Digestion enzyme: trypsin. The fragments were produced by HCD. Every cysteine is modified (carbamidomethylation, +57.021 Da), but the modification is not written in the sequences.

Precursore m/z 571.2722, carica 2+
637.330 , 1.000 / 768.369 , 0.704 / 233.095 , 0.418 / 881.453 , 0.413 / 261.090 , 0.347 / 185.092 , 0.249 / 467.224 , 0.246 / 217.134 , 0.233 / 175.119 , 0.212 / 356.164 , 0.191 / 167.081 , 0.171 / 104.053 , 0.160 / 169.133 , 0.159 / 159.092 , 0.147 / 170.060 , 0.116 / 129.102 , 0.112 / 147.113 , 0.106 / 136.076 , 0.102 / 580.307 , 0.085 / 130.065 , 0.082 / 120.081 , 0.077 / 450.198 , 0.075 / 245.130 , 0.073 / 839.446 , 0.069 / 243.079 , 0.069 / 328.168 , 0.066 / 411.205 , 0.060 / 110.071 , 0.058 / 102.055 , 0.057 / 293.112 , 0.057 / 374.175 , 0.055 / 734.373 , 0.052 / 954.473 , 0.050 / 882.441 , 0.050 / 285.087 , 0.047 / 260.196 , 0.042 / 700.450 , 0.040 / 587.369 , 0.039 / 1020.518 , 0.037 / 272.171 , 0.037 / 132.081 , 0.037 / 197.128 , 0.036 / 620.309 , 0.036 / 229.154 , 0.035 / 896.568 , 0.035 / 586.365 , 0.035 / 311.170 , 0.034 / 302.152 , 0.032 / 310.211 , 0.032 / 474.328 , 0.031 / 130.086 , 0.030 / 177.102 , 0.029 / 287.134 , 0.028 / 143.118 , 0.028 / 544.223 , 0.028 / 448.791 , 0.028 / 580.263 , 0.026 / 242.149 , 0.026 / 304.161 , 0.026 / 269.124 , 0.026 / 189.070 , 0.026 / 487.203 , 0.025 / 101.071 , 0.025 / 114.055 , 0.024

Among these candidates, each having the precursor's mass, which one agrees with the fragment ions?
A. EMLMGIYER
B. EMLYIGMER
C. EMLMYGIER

EMLMGIYER, candidate A. The b and y ions that match come to 9 for A, 6 for B and 7 for C.

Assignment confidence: almost certain, 99%
Fragment annotation: y(1) +R = 175.12 | y(2) +E = 304.16 | y(3) +Y = 467.22 | y(4) +I = 580.31 | y(5) +G = 637.33 | y(6) +M = 768.37 | y(7) +L = 881.45 | b(2) +EM = 261.09 | b(3) +L = 374.18 | y(2)-NH3 = 287.13 | y(3)-NH3 = 450.20 | y(5)-NH3 = 620.31 | b(2)-H2O = 243.08 | b(3)-H2O = 356.16 | b(4)-H2O = 487.20 | b(5)-H2O = 544.22 | a(1) = 102.06 | a(2) = 233.10 | MG internal = 189.07 | ML-CO internal = 217.13 | ML internal = 245.13 | YE internal = 293.11 | LMG internal = 302.15 | immonium M = 104.05 | immonium Y = 136.08